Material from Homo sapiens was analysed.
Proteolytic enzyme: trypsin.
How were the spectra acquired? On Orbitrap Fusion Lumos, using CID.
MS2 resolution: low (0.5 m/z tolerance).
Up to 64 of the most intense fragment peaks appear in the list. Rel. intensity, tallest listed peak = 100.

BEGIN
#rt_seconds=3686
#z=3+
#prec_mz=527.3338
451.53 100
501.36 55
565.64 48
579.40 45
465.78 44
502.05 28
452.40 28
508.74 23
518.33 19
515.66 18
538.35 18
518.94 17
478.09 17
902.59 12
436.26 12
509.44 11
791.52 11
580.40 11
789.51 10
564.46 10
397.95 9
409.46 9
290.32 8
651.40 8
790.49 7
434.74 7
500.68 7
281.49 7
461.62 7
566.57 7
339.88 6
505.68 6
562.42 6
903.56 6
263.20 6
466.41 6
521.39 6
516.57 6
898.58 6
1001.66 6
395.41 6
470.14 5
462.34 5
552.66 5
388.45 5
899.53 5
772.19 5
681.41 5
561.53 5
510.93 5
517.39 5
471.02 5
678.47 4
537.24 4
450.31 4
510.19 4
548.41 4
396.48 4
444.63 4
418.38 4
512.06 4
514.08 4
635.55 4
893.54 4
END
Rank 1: [TMTpro]-EIIEVLQK[TMTpro] (long shot, 35%); else [TMTpro]-EILELVQK[TMTpro] (long shot, 20%)
The evidence is split between these peptides.
Measured neutral mass: 1578.980 Da
Annotated peaks under the best match:
mz,ion
451.53,y1
579.40,y2
290.32,y2²⁺
791.52,y4
789.51,b4
1001.66,b6
501.36,b6²⁺
565.64,b7²⁺
562.42,y2-NH3
902.59,y5-H2O
452.40,y1 iso1
580.40,y2 iso1
903.56,y5-H2O iso1